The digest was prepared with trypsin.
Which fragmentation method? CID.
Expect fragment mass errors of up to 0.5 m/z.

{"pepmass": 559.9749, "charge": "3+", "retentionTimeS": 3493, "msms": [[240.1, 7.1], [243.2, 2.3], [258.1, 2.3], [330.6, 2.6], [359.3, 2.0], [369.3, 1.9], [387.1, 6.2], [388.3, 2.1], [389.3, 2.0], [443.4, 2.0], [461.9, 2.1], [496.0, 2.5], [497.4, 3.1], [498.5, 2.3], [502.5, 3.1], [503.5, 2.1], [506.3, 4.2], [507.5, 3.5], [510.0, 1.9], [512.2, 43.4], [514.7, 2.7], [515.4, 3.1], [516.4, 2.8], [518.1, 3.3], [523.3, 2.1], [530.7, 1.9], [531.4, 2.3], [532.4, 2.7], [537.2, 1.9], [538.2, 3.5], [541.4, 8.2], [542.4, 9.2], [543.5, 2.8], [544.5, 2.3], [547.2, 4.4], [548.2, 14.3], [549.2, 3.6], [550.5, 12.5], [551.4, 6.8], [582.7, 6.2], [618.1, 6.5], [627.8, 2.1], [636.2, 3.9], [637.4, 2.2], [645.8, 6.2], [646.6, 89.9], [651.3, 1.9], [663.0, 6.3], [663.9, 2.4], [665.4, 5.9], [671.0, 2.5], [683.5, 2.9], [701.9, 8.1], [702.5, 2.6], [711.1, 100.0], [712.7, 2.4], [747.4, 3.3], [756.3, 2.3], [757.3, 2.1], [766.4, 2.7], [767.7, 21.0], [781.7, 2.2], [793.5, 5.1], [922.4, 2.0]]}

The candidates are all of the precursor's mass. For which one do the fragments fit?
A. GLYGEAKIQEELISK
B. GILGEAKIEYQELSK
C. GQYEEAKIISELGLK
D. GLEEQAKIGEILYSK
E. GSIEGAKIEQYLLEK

Result: E, GSIEGAKIEQYLLEK. Series b and y, matched ions: 3 for A, 4 for B, 4 for C, 6 for D and 21 for E.

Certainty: near certain
Peaks accounted for: 387.1 -> b4, 388.3 -> b4 M+1, 512.2 -> y13+++, 541.4 -> y14+++, 646.6 -> y11++, 665.4 -> y5, 701.9 -> b13++ or y12-H2O++, 711.1 -> y12++, 767.7 -> y13++, 793.5 -> y6, 922.4 -> y7